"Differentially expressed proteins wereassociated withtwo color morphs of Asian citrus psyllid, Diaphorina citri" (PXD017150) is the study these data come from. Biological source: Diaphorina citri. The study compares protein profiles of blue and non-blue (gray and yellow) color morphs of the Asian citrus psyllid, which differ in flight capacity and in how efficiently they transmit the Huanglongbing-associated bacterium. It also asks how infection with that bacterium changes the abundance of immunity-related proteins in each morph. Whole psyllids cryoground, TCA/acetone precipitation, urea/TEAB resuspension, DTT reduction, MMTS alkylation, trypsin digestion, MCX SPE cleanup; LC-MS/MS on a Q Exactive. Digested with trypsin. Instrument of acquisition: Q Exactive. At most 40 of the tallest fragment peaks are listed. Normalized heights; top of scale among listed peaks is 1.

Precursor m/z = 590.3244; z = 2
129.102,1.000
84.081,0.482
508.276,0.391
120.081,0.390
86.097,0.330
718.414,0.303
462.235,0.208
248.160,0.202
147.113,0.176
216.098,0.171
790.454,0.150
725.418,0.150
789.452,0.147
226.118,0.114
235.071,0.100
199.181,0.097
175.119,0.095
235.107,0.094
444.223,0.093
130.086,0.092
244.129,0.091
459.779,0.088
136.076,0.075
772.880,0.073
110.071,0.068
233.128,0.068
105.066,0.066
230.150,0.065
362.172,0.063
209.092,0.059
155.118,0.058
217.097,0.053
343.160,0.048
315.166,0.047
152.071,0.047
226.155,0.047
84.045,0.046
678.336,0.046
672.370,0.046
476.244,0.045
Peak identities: immonium K-17 = 84.081; immonium L/I = 86.097; immonium F = 120.081; y1-18 = 129.102; y1-17 = 130.086; immonium Y = 136.076; y1 = 147.113; y2-18 = 230.150; a2 = 235.107; int. DK = 244.129; y2 = 248.160; int. DKA = 315.166; int. PYT = 362.172; b4-18 = 444.223; b4 = 462.235; y4 = 508.276; b6 = 672.370; y6 = 718.414; y7 = 789.452; y7+i = 790.454
Peptide call: FDKAPLPYTK
P(correct): 99%
Share of listed intensity explained: 74% | Cleavages seen: 5 of 9 | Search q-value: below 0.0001 | Protein match: Aconitate hydratase, mitochondrial (LOC103510188, A0A3Q0IZI1) | Residues: 43-52 | Precursor neutral mass: 1178.634 Da | Residues whose order the peaks leave open: F1-K3, P5-L6, P7-Y8